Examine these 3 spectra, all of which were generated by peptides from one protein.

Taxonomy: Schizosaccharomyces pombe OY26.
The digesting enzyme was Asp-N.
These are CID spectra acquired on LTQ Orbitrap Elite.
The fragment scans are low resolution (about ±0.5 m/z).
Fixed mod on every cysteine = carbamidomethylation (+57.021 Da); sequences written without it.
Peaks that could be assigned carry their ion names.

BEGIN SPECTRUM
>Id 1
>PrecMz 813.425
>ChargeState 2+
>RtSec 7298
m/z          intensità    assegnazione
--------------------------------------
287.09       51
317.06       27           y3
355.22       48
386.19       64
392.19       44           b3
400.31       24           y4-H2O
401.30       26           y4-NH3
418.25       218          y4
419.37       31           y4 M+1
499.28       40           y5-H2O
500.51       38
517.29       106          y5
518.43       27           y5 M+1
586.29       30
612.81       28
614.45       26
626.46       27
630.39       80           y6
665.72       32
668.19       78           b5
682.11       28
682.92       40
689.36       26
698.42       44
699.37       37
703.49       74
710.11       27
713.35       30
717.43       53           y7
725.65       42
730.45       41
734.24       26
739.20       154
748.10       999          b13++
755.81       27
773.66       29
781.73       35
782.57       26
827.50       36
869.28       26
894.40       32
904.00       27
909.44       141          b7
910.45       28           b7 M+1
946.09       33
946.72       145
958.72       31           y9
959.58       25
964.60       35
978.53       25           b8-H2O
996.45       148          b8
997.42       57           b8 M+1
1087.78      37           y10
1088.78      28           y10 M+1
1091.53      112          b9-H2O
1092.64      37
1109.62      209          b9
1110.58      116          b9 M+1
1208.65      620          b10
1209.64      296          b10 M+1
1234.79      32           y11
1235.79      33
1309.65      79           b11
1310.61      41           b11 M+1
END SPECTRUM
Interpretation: DEFFEKLSLVTNAL
Confidence: almost certain
Competing matches: nothing close

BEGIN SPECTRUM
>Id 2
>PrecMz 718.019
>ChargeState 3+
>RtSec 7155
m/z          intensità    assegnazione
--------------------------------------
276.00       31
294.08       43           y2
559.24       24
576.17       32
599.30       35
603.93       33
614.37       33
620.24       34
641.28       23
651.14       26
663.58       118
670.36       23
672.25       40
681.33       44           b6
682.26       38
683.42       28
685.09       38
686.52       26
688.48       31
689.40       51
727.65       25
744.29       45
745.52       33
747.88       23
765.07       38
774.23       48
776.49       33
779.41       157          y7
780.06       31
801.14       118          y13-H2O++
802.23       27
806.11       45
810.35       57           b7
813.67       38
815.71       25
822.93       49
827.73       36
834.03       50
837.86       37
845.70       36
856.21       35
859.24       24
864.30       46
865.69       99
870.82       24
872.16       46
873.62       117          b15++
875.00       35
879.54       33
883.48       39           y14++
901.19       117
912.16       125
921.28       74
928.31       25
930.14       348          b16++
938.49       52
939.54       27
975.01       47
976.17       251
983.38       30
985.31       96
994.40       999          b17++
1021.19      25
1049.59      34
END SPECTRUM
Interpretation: DAAEFFEFCKKIASTLQF
Confidence: almost certain
Competing matches: nothing close

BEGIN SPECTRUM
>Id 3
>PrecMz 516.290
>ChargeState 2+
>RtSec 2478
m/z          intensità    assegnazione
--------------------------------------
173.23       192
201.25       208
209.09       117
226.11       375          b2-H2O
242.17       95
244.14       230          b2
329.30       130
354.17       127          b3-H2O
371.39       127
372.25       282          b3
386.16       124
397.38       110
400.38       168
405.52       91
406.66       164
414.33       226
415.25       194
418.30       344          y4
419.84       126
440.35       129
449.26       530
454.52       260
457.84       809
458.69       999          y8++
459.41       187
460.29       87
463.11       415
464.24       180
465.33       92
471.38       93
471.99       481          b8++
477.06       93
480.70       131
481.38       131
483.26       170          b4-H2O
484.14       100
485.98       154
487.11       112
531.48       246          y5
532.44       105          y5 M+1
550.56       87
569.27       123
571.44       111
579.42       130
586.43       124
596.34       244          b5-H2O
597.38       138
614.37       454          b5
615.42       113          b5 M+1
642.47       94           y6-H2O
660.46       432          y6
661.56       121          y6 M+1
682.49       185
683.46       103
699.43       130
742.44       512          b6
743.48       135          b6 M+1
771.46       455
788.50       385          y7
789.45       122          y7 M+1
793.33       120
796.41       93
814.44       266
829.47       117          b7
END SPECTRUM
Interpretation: DKQELKSIA
Confidence: almost certain
Competing matches: nothing close

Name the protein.
Ubiquitin-activating enzyme E1 1 (ptr3, O94609).

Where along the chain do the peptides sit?
DAAEFFEFCKKIASTLQF (317-334), DEFFEKLSLVTNAL (523-536), DKQELKSIA (783-791).

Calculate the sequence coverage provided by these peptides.
41 of 1012 amino acid residues (4%).